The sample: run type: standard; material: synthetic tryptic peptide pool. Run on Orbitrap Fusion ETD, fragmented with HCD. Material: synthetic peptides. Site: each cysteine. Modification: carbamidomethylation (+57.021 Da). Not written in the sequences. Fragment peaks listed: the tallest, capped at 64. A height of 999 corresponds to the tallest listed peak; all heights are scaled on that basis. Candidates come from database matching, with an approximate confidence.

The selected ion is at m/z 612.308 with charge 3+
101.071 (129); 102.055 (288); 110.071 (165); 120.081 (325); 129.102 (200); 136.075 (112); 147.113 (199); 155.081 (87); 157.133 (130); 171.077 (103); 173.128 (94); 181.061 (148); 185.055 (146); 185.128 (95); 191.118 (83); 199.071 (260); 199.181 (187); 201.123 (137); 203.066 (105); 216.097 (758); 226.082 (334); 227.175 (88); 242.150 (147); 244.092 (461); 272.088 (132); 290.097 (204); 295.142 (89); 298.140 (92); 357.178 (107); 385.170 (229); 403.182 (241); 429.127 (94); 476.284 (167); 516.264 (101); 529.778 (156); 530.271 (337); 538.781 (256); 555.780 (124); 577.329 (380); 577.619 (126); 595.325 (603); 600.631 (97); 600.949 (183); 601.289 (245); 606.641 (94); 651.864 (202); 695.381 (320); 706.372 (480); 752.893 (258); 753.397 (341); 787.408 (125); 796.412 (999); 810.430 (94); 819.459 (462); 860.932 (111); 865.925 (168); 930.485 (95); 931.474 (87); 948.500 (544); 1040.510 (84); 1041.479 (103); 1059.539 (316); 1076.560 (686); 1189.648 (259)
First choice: NESDSLIQELETSNKK 99%
Elemental formula: C75H127N21O32 | Calculated mass: 1833.8956 Da | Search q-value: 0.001 | Specificity: one end was not made by the enzyme | Order not fixed by the main ion series: S13-K15
Ion assignments:
  796.412 y14 2+
  216.097 a2
  1076.560 y9
  595.325 y10 2+
  948.500 y8
  706.372 y6
  819.459 y7
  244.092 b2
  577.329 y5
  753.397 y13 2+ isotope
  530.271 y9-NH3 2+
  226.082 b2-H2O
  695.381 y12 2+
  1059.539 y9-NH3
  102.055 imm. E
  1189.648 y10
  752.893 y13 2+
  538.781 y9 2+
  403.182 int. SDSL
  290.097 int. SDS
  651.864 y11 2+
  129.102 y1-H2O
  147.113 y1
  199.181 int. LI-CO
  476.284 y4
  529.778 y9-H2O 2+
  242.150 int. IQ
  185.055 int. SD-H2O
  201.123 int. SL
  272.088 int. SDS-H2O
  101.071 imm. Q
  787.408 y14-H2O 2+
  860.932 y15 2+
  203.066 int. SD
  930.485 y8-H2O
  429.127 b4-NH3
  173.128 int. SL-CO
  227.175 int. LI
  931.474 y8-NH3